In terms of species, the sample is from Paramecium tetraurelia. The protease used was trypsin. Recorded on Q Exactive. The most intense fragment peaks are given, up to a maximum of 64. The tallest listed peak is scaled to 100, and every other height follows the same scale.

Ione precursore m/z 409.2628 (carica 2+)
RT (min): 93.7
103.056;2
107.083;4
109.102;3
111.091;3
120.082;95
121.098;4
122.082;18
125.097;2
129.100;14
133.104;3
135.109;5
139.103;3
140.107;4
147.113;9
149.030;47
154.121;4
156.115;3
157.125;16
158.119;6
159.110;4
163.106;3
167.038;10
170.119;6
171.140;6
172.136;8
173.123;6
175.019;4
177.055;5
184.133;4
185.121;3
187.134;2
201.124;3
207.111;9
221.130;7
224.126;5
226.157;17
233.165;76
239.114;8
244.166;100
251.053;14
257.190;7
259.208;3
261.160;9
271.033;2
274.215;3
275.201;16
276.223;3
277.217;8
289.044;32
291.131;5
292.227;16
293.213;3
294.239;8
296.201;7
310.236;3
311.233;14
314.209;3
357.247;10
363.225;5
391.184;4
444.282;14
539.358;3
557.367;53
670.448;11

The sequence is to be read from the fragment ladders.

A neutral mass of 816.511 Da follows from the precursor at m/z 409.2628 with charge 2+.

y ions read from the C-terminal end; the starting point is water plus a proton (19.018):
y1 147.113: +128.095 = K
y2 244.166: +97.053 = P
y3 357.247: +113.081 = L/I
y4 444.282: +87.035 = S
y5 557.367: +113.085 = L/I
y6 670.448: +113.081 = L/I
Delta (MH+ - last y): 147.07 = F

The sequence assigned to this spectrum is FILSLPK, and its computed mass is 816.511 Da. The ladders do not distinguish L from I.

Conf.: 0.99
Peak annotations: 120.082 -> immonium F | 147.113 -> y1 | 201.124 -> int LS | 226.157 -> y2-H2O | 233.165 -> a2 | 244.166 -> y2 | 261.160 -> b2 | 314.209 -> int ILS | 357.247 -> y3 | 444.282 -> y4 | 539.358 -> y5-H2O | 557.367 -> y5 | 670.448 -> y6